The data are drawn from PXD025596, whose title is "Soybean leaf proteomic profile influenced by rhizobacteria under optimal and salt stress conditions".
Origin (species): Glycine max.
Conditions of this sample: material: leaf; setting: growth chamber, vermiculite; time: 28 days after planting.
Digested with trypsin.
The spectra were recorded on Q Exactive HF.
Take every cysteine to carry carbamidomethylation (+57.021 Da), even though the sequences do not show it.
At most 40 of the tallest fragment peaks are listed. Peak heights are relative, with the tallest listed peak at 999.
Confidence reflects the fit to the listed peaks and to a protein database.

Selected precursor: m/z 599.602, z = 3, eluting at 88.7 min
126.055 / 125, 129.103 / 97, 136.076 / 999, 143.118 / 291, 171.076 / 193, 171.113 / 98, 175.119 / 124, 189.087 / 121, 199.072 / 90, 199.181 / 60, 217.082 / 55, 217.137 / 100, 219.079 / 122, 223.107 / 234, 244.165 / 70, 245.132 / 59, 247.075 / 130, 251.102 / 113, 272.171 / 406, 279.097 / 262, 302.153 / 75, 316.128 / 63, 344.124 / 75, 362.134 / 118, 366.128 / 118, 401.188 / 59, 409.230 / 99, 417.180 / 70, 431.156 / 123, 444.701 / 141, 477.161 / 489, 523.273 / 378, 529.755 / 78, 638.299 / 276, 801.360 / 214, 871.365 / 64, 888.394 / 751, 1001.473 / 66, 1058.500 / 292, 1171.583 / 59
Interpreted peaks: 175.119 -> y1+ +R, 272.171 -> y2+ +P, 409.230 -> y3+ +H, 523.273 -> y4+ +N, 638.299 -> y5+ +D, 801.360 -> y6+ +Y, 401.188 -> y6++, 888.394 -> y7+ +S, 444.701 -> y7++, 1001.473 -> y8+ +I, 1058.500 -> y9+ +G, 529.755 -> y9++, 1171.583 -> y10+ +L, 217.082 -> b2+ +ES, 871.365 -> y7-NH3+, 199.072 -> b2-H2O+, 362.134 -> b3-H2O+, 477.161 -> b4-H2O+, 189.087 -> a2+, 143.118 -> internal LG-CO, 171.113 -> internal LG, 217.137 -> internal ML-CO, 219.079 -> internal DM-CO, 223.107 -> internal SY-CO, 245.132 -> internal ML, 247.075 -> internal DM, 251.102 -> internal SY, 279.097 -> internal YD, 302.153 -> internal MLG, 366.128 -> internal SYD, 417.180 -> internal DMLG, 136.076 -> immonium Y
Plausible peptides:
  ESYDMLGISYDNHPR (99%)
Modifications: none
Chemical formula: C77H113N21O27S
Calculated monoisotopic mass: 1795.7835 Da
Backbone bonds with an ion: 11 of 14
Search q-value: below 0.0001
Protein: NAD(P)H-quinone oxidoreductase subunit J, chloroplastic (ndhJ, P31174)
Observed mass: 1795.784 Da